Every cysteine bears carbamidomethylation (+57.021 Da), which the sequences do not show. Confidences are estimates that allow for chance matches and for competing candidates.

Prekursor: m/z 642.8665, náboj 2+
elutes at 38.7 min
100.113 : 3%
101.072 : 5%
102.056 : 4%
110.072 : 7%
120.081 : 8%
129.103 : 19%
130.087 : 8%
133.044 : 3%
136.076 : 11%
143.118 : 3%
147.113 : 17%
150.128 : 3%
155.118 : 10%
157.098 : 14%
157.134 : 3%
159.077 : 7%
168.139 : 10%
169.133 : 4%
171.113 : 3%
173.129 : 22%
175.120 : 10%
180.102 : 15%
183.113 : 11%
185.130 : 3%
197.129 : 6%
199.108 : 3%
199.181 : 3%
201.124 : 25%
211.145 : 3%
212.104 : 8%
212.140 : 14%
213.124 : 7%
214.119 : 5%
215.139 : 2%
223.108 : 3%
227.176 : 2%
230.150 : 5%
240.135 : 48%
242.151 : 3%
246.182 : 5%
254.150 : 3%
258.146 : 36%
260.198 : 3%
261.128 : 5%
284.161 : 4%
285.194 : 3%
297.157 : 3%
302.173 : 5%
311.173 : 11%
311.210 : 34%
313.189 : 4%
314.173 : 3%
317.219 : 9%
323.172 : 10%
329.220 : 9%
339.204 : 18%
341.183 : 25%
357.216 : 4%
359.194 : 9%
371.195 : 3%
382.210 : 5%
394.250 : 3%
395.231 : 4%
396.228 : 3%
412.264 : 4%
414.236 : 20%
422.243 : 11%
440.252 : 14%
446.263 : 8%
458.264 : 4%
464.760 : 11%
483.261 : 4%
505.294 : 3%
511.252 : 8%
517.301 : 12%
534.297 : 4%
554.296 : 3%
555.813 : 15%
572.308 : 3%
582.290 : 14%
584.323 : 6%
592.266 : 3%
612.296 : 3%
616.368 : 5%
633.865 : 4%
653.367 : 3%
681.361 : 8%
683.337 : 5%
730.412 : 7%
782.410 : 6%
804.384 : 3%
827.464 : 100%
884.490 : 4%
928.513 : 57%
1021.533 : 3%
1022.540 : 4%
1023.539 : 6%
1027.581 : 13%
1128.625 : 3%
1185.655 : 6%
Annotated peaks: nothing assigned
Best match: none found
Measured neutral mass: 1283.718 Da

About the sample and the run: The digest was prepared with trypsin. MS/MS on Q Exactive, fragmentation by HCD.